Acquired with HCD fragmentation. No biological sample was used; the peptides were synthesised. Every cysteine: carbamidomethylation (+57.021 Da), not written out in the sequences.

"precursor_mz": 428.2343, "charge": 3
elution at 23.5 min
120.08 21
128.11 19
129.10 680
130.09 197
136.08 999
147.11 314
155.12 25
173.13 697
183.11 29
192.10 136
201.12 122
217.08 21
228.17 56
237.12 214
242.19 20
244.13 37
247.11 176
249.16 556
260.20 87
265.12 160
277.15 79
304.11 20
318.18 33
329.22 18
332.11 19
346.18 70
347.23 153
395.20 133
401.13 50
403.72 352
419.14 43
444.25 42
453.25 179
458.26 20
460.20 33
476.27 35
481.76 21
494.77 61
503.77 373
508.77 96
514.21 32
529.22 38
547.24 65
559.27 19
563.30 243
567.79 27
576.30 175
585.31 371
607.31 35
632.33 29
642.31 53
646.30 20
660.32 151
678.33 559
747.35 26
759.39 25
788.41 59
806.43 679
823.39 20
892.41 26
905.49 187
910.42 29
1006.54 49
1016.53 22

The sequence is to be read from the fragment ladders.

Taking the precursor at m/z 428.2343 with its charge of 3+, we get a neutral mass of 1281.681 Da.

y series, reading in from the C-terminus, initial value water plus a proton (19.018):
y1 147.11: +128.09 = K
y2 260.20: +113.09 = L/I
y3 347.23: +87.03 = S
y4 476.27: +129.04 = E
y5 563.30: +87.03 = S
y6 678.33: +115.03 = D
y7 806.43: +128.10 = K
y8 905.49: +99.06 = V
y9 1006.54: +101.05 = T
Step from the last y ion to MH+: 276.15 = a gap that may be L/I + Y (this step gives no order)

Reading, N- to C-terminus: {276.15}TVKDSESLK (unresolved stretches are given as masses). Any L could be I.

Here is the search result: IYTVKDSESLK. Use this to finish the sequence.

- IY: calculated 276.147, observed 276.15
Peptide mass: 1281.682 Da (calculated).

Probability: 99%
Fragment annotation: y1-H2O 129.10 | y1-NH3 130.09 | Imm-Y 136.08 | y1 147.11 | internal TV-CO 173.13 | internal TV-H2O 183.11 | internal TV 201.12 | internal SE 217.08 | internal VK 228.17 | internal YT-CO 237.12 | y2-H2O 242.19 | internal KD 244.13 | internal YT-H2O 247.11 | a2 249.16 | y2 260.20 | internal YT 265.12 | b2 277.15 | internal SES 304.11 | y3-H2O 329.22 | internal DSE 332.11 | y3 347.23 | y7²⁺ 403.72 | internal DSES 419.14 | y8-H2O²⁺ 444.25 | y8²⁺ 453.25 | internal KDSE 460.20 | y4 476.27 | y9-H2O²⁺ 494.77 | y9²⁺ 503.77 | y5 563.30 | y10-H2O²⁺ 576.30 | y10²⁺ 585.31 | y6-H2O 660.32 | y6 678.33 | y7-H2O 788.41 | y7 806.43 | y8 905.49 | y9 1006.54